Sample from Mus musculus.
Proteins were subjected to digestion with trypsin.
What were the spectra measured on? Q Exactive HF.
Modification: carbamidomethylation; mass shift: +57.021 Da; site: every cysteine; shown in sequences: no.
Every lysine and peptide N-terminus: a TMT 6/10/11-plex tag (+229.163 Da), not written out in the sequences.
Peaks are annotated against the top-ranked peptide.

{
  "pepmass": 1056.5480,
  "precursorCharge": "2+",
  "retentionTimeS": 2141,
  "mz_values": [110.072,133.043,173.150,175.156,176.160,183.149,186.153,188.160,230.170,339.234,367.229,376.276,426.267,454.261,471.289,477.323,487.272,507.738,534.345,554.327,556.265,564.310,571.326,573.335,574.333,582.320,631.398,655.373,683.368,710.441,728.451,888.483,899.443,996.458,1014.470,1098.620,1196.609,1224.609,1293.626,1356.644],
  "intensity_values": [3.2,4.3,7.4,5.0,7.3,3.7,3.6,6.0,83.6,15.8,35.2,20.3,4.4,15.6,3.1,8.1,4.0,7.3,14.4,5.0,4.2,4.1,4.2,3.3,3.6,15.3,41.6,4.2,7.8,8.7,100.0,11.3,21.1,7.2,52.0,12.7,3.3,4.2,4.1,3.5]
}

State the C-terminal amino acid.
Lysine, written K.

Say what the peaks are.
110.072 is Imm-H; 133.043 is Imm-C(cam); 230.170 is cleaved tag; 339.234 is a1; 367.229 is b1; 376.276 is y1; 426.267 is a2; 454.261 is b2; 477.323 is y2; 507.738 is b7^2; 534.345 is y3; 554.327 is a3; 556.265 is b8^2; 564.310 is b3-H2O; 582.320 is b3; 631.398 is y4; 655.373 is a4; 683.368 is b4; 710.441 is y5-H2O; 728.451 is y5; 888.483 is y6; 899.443 is b6; 996.458 is b7-H2O; 1014.470 is b7; 1098.620 is y8; 1196.609 is y9-NH3; 1224.609 is b9

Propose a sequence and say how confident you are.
{"HSQTTDDPLCPPGTK": "high"}

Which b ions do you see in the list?
b1, b2, b3, b4, b6, b7, b8 and b9.

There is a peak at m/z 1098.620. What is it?
Peak m/z 1098.620 -> y8: the last 8 residues (PLCPPGTK), charge 1+.

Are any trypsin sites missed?
None present.